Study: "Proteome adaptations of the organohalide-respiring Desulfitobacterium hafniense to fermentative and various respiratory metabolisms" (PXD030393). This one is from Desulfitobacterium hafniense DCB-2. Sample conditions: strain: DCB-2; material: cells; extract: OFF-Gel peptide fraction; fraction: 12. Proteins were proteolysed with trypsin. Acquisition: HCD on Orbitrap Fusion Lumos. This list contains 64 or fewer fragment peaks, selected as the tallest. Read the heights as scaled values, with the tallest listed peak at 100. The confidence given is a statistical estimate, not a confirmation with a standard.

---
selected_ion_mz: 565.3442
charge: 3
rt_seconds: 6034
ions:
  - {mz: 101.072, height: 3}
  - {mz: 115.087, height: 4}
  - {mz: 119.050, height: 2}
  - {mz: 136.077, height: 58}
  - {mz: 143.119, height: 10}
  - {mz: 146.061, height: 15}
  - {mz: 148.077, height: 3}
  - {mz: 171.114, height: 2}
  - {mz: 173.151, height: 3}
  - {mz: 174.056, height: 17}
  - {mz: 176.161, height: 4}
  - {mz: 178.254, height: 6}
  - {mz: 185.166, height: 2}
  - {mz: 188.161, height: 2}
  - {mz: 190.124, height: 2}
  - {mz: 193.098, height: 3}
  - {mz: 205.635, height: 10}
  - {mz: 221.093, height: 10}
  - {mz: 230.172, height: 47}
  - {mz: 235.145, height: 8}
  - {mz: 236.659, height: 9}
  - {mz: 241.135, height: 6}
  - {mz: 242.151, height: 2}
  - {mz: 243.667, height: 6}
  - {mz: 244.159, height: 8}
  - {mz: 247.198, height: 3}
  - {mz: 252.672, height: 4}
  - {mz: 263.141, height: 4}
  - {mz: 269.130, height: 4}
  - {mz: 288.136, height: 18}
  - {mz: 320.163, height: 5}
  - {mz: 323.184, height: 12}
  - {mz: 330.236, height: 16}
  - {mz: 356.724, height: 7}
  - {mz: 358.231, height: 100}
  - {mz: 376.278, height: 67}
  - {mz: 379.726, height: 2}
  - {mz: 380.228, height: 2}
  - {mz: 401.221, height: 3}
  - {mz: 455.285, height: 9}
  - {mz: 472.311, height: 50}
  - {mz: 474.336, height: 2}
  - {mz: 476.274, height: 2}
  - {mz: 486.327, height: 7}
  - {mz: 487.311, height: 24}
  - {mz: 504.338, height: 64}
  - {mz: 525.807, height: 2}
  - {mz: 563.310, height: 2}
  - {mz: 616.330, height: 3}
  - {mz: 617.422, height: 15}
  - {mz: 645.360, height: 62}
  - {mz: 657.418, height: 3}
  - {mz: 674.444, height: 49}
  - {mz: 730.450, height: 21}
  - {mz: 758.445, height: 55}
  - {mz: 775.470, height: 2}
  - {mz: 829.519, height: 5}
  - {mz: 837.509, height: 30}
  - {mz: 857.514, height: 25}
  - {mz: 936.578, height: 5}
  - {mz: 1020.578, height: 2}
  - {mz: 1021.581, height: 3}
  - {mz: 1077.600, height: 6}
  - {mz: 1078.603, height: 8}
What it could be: {"[TMT6plex]-QPW[Trp->Kynurenin]IVYGLQK[TMT6plex]": "probable, 90%"}
Modified residues: a TMT 6/10/11-plex tag on the N-terminus, oxidation to kynurenine on W3 and a TMT 6/10/11-plex tag on K10
Monoisotopic mass: 1692.9969 Da
Precursor error: +8.2 ppm
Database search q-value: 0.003
Organism: Desulfitobacterium hafniense
Residues whose order the peaks leave open: none
Assignments: 101.07 -> imm(Q); 136.08 -> imm(Y); 143.12 -> GL-28 internal; 171.11 -> GL internal; 193.10 -> YG-28 internal; 221.09 -> YG internal; 230.17 -> whole tag; 235.15 -> VY-28 internal; 242.15 -> LQ internal; 244.16 -> y2-17^2; 252.67 -> y2^2; 263.14 -> VY internal; 288.14 -> PW[Trp->Kynurenin] internal; 320.16 -> VYG internal; 330.24 -> a1; 358.23 -> b1; 376.28 -> y1; 401.22 -> PW[Trp->Kynurenin]I internal; 455.29 -> b2; 486.33 -> y2-18; 487.31 -> y2-17; 504.34 -> y2; 617.42 -> y3; 645.36 -> b3; 657.42 -> y4-17; 674.44 -> y4; 730.45 -> a4; 758.45 -> b4; 829.52 -> a5; 837.51 -> y5; 857.51 -> b5; 936.58 -> y6; 1020.58 -> b6; 1021.58 -> b6+i; 1077.60 -> b7; 1078.60 -> b7+i